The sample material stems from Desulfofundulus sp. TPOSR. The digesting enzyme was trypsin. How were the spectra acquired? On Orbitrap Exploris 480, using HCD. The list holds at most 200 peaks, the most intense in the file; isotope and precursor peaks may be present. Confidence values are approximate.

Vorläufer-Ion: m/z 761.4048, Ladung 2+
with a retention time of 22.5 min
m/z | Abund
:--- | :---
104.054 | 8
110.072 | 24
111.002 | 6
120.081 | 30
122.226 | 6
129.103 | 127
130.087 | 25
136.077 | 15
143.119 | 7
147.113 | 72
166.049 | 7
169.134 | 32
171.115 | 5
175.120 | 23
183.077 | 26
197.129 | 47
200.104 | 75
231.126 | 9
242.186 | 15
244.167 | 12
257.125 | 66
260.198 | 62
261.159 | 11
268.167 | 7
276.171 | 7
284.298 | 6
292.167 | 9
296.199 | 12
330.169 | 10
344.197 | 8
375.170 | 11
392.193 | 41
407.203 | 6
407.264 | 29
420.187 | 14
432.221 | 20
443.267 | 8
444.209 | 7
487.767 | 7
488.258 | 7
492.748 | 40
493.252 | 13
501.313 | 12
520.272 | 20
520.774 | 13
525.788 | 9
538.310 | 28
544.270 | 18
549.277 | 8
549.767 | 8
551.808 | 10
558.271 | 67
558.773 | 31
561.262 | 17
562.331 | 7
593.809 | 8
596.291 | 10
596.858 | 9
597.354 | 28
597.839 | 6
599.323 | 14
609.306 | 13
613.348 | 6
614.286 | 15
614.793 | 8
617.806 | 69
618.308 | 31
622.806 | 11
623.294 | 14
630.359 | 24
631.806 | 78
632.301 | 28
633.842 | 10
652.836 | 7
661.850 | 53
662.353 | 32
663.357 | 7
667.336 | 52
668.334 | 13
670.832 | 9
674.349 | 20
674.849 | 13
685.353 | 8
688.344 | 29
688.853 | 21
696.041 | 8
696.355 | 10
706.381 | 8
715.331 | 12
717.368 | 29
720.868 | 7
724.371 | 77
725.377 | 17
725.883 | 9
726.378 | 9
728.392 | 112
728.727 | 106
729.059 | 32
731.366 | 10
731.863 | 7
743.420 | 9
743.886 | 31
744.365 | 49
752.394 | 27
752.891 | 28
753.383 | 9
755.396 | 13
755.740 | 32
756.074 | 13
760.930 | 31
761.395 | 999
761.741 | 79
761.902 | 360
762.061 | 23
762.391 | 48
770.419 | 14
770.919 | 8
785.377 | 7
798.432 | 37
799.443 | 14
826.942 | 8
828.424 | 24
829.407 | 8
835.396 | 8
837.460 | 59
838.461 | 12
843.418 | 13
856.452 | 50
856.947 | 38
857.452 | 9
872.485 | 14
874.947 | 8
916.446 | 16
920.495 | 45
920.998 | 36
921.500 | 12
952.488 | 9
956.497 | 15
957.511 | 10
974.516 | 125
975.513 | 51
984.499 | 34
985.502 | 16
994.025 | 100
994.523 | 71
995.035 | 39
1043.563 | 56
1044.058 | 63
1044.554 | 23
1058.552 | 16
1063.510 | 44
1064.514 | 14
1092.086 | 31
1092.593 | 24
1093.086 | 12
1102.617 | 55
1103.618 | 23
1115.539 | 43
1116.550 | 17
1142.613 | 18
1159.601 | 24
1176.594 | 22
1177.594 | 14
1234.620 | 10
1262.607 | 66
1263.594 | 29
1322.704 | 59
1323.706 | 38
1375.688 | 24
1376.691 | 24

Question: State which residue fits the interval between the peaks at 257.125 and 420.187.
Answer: Taking the difference yields 163.062, in agreement with tyrosine (Y), residue mass 163.063.

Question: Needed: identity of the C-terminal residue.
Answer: K = lysine.

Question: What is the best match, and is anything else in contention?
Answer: AQGYKHLGEMFIK (0.99)

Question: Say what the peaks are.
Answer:
| m/z | ion |
|---|---|
| 104.054 | imm. M |
| 110.072 | imm. H |
| 120.081 | imm. F |
| 129.103 | y1-H2O+ |
| 130.087 | y1-NH3+ |
| 136.077 | imm. Y |
| 143.119 | internal-LG-CO |
| 147.113 | y1+ |
| 171.115 | internal-LG |
| 183.077 | b2-NH3+ |
| 200.104 | b2+ |
| 242.186 | y2-H2O+ |
| 257.125 | b3+ |
| 260.198 | y2+ |
| 261.159 | internal-FI |
| 292.167 | internal-YK |
| 392.193 | a4+ |
| 407.264 | y3+ |
| 420.187 | b4+ |
| 487.767 | y8++ |
| 492.748 | b9++ |
| 493.252 | b9++ iso1 |
| 538.310 | y4+ |
| 549.767 | b10-NH3++ |
| 551.808 | y9++ |
| 558.271 | b10++ |
| 558.773 | b10++ iso1 |
| 622.806 | b11-H2O++ |
| 623.294 | b11-NH3++ |
| 631.806 | b11++ |
| 652.836 | y11-H2O++ |
| 661.850 | y11++ |
| 662.353 | y11++ iso1 |
| 667.336 | y5+ |
| 668.334 | y5+ iso1 |
| 685.353 | b6+ |
| 688.344 | b12++ |
| 717.368 | y12-NH3++ |
| 724.371 | y6+ |
| 725.377 | y6+ iso1 |
| 726.378 | y6+ iso2 |
| 752.394 | parent-H2O++ |
| 752.891 | parent-NH3++ |
| 761.395 | parent++ |
| 761.902 | parent++ iso1 |
| 798.432 | b7+ |
| 837.460 | y7+ |
| 838.461 | y7+ iso1 |
| 956.497 | y8-H2O+ |
| 974.516 | y8+ |
| 975.513 | y8+ iso1 |
| 984.499 | b9+ |
| 985.502 | b9+ iso1 |
| 1102.617 | y9+ |
| 1103.618 | y9+ iso1 |
| 1115.539 | b10+ |
| 1116.550 | b10+ iso1 |
| 1262.607 | b11+ |
| 1322.704 | y11+ |
| 1323.706 | y11+ iso1 |
| 1375.688 | b12+ |
| 1376.691 | b12+ iso1 |

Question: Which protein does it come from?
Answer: Copper amine oxidase-like N-terminal domain-containing protein (GFC01_14915, A0A6N7IWI9, Desulfofundulus thermobenzoicus), residues 160 to 172; number of other genes with the same peptide: 1.

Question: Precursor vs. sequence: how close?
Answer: Against the calculated m/z of 761.3978, the error is +9.2 ppm.

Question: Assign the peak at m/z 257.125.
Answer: The ion b3+ gives the peak at m/z 257.125; it corresponds to the first 3 residues (AQG), charge 1+.

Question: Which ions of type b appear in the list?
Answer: b2, b3, b4, b6, b7, b9, b10, b11 and b12.